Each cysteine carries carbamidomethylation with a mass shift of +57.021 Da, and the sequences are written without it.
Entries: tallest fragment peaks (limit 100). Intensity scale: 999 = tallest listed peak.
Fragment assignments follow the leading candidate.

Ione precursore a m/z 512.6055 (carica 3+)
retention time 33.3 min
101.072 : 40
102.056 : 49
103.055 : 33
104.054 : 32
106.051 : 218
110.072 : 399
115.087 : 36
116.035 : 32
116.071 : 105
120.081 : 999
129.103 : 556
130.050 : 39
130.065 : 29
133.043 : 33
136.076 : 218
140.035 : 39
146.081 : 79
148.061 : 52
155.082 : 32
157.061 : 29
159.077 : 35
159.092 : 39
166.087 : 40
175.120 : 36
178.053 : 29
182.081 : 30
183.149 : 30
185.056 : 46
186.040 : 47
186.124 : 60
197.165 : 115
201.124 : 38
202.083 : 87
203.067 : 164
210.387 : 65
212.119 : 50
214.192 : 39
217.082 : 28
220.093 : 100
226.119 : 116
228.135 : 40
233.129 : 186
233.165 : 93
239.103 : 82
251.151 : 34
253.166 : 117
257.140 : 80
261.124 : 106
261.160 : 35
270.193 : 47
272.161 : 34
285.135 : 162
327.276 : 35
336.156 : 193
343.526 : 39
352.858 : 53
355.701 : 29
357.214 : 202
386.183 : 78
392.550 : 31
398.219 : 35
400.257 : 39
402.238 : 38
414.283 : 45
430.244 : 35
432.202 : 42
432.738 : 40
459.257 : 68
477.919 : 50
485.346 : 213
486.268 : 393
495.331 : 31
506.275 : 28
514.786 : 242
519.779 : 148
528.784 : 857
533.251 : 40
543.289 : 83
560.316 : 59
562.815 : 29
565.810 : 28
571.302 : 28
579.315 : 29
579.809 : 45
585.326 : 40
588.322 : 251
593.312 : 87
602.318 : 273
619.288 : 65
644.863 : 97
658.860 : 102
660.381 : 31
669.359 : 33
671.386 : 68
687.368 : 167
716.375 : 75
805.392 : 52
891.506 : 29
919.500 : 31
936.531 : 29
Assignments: 106.051 y1 +S, 220.093 y2 +N, 270.193 b2 +IR, 186.124 b3^2 +T, 486.268 b4 +D, 543.289 b5 +G, 671.386 b6 +K, 919.500 b8 +TF, 528.784 b9^2 +H, 602.318 b10^2 +F, 658.860 b11^2 +L, 202.083 y2-18, 203.067 y2-17, 253.166 b2-17, 519.779 b9-18^2, 593.312 b10-18^2, 891.506 a8, 217.082 TD internal, 228.135 LN internal, 233.165 FL-28 internal, 257.140 FH-28 internal, 261.160 FL internal, 285.135 FH internal, 386.183 TFH internal, 398.219 HFL internal, 432.202 FHF internal, 533.251 TFHF internal, 110.072 immonium H, 120.081 immonium F
Putative peptide: IRTDGKTFHFLNS
Match probability: 0.99
Mass error: +3.5 ppm; Precursor neutral mass: 1534.795 Da; Termini: one end was not made by the enzyme; Residues whose order the peaks leave open: I1-R2, T7-F8

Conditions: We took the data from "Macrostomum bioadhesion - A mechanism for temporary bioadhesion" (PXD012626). The origin of the sample is Macrostomum lignano. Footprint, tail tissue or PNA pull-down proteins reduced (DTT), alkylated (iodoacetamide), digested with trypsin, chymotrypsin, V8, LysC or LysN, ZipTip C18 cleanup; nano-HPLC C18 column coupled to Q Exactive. Sample details: strain: DV1; material: tail tissue; extract: deglycosylated. Digestion was done with Lys-N. Spectra were acquired by HCD fragmentation; the instrument was Q Exactive.